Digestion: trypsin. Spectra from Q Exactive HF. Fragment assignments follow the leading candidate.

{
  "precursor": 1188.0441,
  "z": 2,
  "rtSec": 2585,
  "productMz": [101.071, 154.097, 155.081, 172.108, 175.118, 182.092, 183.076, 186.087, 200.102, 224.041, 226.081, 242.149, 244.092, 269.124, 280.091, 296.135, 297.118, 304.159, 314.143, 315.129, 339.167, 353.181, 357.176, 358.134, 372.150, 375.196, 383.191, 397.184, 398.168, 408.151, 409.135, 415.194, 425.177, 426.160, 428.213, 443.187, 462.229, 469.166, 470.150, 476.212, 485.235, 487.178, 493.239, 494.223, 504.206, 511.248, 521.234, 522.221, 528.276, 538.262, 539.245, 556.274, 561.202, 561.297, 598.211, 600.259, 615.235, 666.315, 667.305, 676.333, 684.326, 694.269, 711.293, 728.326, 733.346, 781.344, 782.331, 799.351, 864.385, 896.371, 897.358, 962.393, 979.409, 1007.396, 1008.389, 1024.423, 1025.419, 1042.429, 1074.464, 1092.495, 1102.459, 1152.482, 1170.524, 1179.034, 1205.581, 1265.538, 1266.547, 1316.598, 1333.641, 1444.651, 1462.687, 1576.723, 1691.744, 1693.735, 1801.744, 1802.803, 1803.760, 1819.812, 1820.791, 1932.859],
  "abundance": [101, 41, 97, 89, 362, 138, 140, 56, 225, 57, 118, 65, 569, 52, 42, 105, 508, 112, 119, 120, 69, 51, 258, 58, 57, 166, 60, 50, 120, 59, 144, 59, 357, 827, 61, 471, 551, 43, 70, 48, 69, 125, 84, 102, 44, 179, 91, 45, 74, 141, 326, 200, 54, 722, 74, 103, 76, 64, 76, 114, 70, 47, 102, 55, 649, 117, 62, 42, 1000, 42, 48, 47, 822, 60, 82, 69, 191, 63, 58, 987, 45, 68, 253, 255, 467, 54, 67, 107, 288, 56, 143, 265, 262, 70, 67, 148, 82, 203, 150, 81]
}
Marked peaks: 175.118 [y1], 304.159 [y2], 375.196 [y3], 462.229 [y4], 561.297 [y5], 676.333 [y6], 733.346 [y7], 864.385 [y8], 979.409 [y9], 1092.495 [y10], 1205.581 [y11], 1333.641 [y12], 1462.687 [y13], 1576.723 [y14], 1691.744 [y15], 1819.812 [y16], 1932.859 [y17], 200.102 [b2], 314.143 [b3], 443.187 [b4], 556.274 [b5], 684.326 [b6], 799.351 [b7], 1042.429 [b9], 962.393 [y9-17], 1316.598 [y12-17], 1444.651 [y13-18], 1802.803 [y16-17], 182.092 [b2-18], 183.076 [b2-17], 296.135 [b3-18], 297.118 [b3-17], 425.177 [b4-18], 426.160 [b4-17], 538.262 [b5-18], 539.245 [b5-17], 666.315 [b6-18], 667.305 [b6-17], 781.344 [b7-18], 782.331 [b7-17], 896.371 [b8-17], 1024.423 [b9-18], 1025.419 [b9-17], 1152.482 [b10-18], 1266.547 [b11-17], 101.071 [a1], 172.108 [a2], 415.194 [a4], 528.276 [a5], 1179.034 [prec-18(2+)], 186.087 [AN internal], 226.081 [NE-18 internal], 242.149 [IQ internal], 244.092 [NE internal], 315.129 [ANE internal], 339.167 [NEI-18 internal], 357.176 [NEI internal], 358.134 [QDN internal], 372.150 [NEQ internal], 428.213 [ANEI internal], 485.235 [NEIQ internal], 487.178 [QDNE internal]
Possible sequences:
  QANEIQDNEQILDMGDVSAER: confident
Elemental formula: C95H155N29O40S
Theoretical neutral mass: 2374.0707 Da
Precursor error: +1.2 ppm
Cleavages seen: 19 of 20
Neutral mass: 2374.074 Da